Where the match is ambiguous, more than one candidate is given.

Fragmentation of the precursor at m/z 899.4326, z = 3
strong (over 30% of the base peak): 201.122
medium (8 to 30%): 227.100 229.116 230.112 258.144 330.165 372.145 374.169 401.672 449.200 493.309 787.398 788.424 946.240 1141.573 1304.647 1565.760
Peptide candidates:
1) DITGAVSNPEFFNYGVEAYEAFKK	highly likely, 90%
Chemical formula: C125H178N28O39
Monoisotopic mass: 2695.2806 Da
Precursor error: -1.7 ppm
Cleavages seen: 6 of 23
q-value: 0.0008
From protein: N-ribosyldihydronicotinamide:quinone dehydrogenase 2 (NQO2, A0ABI7XSZ0)
Location: 55-78
Observed mass: 2695.276 Da
Fragment assignments:
y4: 493.309
y10: 1141.573
y11 +Y: 1304.647
y13 +FN: 1565.760
b2 +DI: 229.116
b3 +T: 330.165
a2: 201.122
int PE: 227.100
int TGA: 230.112
int AVS: 258.144
int PEF: 374.169
int YGVE: 449.200

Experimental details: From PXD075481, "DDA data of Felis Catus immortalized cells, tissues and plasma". Organism: Felis catus. Experimental condition: material: brain tissue; health: healthy. Protein cleavage by trypsin. Recorded with HCD fragmentation (instrument: Q Exactive HF).